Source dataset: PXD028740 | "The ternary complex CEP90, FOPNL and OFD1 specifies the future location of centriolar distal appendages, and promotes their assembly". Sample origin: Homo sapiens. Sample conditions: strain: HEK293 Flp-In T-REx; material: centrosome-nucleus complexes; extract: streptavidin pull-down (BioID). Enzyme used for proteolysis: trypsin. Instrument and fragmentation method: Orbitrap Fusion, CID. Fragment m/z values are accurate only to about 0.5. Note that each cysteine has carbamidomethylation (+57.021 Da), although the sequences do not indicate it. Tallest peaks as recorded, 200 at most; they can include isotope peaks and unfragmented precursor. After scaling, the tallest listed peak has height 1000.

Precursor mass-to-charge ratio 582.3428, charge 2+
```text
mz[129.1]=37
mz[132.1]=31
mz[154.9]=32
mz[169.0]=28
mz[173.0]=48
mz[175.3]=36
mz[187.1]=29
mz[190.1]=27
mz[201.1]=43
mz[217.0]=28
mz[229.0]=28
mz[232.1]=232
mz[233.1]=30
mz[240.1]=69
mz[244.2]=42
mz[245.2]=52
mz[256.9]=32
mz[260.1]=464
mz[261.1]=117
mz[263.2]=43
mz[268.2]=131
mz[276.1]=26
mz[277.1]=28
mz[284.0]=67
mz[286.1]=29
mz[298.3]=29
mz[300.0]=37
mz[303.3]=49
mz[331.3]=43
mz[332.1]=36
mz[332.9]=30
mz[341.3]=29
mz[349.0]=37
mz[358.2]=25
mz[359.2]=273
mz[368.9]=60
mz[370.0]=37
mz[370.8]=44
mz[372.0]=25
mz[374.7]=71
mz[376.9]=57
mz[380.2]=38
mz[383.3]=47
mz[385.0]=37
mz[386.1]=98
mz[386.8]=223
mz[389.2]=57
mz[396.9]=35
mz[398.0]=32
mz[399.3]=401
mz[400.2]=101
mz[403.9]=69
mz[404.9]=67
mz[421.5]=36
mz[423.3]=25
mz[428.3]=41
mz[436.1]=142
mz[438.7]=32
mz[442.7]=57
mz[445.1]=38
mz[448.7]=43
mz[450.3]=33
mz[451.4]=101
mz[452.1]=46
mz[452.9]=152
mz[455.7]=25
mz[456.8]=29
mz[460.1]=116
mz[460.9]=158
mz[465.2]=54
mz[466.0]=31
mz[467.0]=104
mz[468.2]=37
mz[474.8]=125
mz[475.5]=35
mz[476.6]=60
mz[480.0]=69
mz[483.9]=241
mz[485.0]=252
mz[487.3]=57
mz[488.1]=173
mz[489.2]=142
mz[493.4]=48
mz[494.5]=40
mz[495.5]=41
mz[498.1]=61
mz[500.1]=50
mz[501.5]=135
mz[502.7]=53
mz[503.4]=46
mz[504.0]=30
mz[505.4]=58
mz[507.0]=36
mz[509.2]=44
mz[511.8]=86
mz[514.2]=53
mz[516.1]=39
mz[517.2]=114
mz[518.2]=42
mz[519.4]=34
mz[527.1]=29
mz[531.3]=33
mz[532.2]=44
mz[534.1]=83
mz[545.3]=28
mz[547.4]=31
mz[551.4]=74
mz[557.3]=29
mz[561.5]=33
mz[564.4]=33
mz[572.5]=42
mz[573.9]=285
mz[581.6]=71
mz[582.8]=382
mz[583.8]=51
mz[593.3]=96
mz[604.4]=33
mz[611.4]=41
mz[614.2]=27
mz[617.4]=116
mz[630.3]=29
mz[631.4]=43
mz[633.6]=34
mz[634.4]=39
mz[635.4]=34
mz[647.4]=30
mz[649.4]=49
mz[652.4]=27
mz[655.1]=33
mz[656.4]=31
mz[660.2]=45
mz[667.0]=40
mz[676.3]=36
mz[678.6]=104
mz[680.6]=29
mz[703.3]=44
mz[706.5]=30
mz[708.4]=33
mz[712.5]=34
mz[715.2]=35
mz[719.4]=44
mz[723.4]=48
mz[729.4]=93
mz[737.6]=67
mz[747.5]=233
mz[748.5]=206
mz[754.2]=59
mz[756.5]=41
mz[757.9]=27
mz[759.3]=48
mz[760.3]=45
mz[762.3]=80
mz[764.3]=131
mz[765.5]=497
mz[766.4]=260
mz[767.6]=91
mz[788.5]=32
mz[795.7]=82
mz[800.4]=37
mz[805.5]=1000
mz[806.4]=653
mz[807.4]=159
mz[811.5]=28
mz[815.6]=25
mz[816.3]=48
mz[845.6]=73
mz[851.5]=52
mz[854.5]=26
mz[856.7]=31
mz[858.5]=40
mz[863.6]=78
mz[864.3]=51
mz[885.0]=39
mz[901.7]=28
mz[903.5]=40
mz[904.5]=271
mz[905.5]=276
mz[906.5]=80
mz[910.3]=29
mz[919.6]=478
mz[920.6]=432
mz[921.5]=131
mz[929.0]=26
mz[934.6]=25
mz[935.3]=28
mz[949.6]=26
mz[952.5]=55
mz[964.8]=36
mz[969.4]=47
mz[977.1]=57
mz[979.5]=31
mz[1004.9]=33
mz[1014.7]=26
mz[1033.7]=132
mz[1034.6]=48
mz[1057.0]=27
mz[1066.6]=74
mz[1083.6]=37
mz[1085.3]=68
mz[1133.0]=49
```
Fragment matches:
260.1 y2 +LK
805.5 y6
359.2 b3 +KET
488.1 b4 +E
904.5 b7 +FLR
452.9 b7^2
399.3 y3-17
240.1 b2-18
617.4 b5-18
400.2 y3-17 M+1
806.4 y6 M+1
Top candidate: KETEFLRLK (possible, 60%)
Observed mass: 1162.671 Da